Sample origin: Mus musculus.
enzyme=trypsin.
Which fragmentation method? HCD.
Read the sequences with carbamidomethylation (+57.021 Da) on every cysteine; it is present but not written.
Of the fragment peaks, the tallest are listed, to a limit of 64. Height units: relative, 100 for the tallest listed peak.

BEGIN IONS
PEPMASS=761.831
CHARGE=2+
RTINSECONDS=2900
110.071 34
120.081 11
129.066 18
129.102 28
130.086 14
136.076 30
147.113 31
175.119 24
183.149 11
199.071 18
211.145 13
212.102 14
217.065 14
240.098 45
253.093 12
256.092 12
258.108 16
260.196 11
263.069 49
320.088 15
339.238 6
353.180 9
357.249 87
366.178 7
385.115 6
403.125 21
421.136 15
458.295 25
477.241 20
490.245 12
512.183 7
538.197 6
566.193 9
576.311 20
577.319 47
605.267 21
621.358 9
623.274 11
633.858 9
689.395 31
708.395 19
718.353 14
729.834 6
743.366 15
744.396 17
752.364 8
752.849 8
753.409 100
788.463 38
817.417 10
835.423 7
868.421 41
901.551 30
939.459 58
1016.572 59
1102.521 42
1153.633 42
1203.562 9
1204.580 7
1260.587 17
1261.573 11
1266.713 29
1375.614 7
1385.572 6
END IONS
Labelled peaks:
| m/z | ion |
|---|---|
| 147.113 | y1 |
| 260.196 | y2 |
| 357.249 | y3 |
| 458.295 | y4 |
| 621.358 | y5 |
| 708.395 | y6 |
| 868.421 | y7 |
| 939.459 | y8 |
| 1102.521 | y9 |
| 1203.562 | y10 |
| 1260.587 | y11 |
| 1375.614 | y12 |
| 263.069 | b2 |
| 320.088 | b3 |
| 421.136 | b4 |
| 129.102 | y1-H2O |
| 130.086 | y1-NH3 |
| 339.238 | y3-H2O |
| 199.071 | b2-CH4SO |
| 256.092 | b3-CH4SO |
| 403.125 | b4-H2O |
| 566.193 | b5-H2O |
| 729.834 | prec-CH4SO 2+ |
| 512.183 | internal CSYT |
| 136.076 | Y immonium |
Match: M(+15.99)DGTYACSYTPLK
Estimated probability: 99%
Chemical formula: C65H99N15O23S2 | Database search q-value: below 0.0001 | Source protein: Filamin-B (Flnb, Q80X90) | Location: 700-712 | Organism: Mus musculus | Observed mass: 1521.647 Da | Residues the ladder does not order: none